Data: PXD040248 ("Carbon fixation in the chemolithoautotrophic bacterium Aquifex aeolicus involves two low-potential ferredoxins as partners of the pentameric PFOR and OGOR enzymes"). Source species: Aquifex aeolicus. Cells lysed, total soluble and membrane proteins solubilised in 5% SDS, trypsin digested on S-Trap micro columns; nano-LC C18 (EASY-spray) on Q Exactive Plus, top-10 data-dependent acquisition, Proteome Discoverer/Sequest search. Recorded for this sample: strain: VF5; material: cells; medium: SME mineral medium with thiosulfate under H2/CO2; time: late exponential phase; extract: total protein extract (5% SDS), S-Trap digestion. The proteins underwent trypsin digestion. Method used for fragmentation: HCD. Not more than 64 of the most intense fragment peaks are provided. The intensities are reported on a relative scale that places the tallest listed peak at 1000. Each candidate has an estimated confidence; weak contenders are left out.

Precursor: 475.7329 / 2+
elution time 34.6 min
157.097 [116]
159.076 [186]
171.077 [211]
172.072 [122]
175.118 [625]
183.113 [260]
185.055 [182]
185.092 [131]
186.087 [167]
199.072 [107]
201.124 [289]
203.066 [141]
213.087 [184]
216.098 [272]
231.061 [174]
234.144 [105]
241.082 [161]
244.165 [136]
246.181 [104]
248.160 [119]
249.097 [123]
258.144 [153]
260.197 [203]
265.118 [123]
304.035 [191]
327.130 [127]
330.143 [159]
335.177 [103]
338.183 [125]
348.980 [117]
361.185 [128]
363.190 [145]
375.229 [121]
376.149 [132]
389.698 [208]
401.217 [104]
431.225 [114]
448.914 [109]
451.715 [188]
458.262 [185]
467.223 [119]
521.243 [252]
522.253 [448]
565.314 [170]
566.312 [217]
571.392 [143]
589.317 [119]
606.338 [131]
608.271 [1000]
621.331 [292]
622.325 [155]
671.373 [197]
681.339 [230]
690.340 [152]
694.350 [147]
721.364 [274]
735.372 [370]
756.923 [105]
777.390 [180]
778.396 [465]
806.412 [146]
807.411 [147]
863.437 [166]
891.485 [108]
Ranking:
  SGANVM[+15.9949]EVK - very high, 99%
Mods: oxidation on M6
Formula: C38H67N11O15S
Theoretical neutral mass: 949.4539 Da
Precursor mass error: -2.8 ppm
Share of listed intensity explained: 22%
Source protein: Chaperonin GroEL (groEL, O67943)
Protein positions: 109-117
Species: Aquifex aeolicus
Termini: one end was not made by the enzyme
Order not shown by the fragments: V8-K9
Peak identities: 216.098 is b3, 246.181 is y2, 330.143 is b4, 375.229 is y3, 458.262 is y4-CH4SO, 467.223 is precursor-NH3^2, 522.253 is y4, 621.331 is y5, 671.373 is y6-CH4SO, 735.372 is y6, 806.412 is y7, 807.411 is y7 13C, 863.437 is y8